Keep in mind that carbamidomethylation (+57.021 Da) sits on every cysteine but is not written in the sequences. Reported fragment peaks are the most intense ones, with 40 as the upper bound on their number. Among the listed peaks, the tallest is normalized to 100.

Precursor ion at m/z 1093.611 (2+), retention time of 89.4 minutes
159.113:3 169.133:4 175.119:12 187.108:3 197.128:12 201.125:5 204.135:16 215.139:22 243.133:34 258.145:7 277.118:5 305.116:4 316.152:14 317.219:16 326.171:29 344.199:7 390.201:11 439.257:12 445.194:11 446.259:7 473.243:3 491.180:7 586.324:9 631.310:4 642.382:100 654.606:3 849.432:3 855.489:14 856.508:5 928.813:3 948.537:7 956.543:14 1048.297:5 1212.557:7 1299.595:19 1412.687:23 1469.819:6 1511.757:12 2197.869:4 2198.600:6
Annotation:
y2 204.135
y3 317.219
y4 446.259
y6 642.382
y9 855.489
y10 956.543
y15 1469.819
b2 243.133
b3 390.201
y2-NH3 187.108
b5-H2O 586.324
a2 215.139
int(VP-CO) 169.133
int(VP) 197.128
int(EF) 277.118
int(PVE) 326.171
int(PVEL) 439.257
First choice: LEFLTLASNQLTGGVPVELGK 90%
Mods: none
Explained intensity: 65%

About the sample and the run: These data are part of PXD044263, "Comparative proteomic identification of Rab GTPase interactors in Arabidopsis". Sample species: Arabidopsis thaliana. Experimental condition: strain: Col-0; material: roots; treatment: naphthyl acetic acid; dose: 5 µM; time: 3 days after treatment (17 days growth); medium: 0.3x Murashige and Skoog, 1% sucrose, liquid; extract: anti-GFP co-immunoprecipitation of crosslinked microsomes. The enzyme used for digestion was trypsin. Mass spectrometer used: Q Exactive.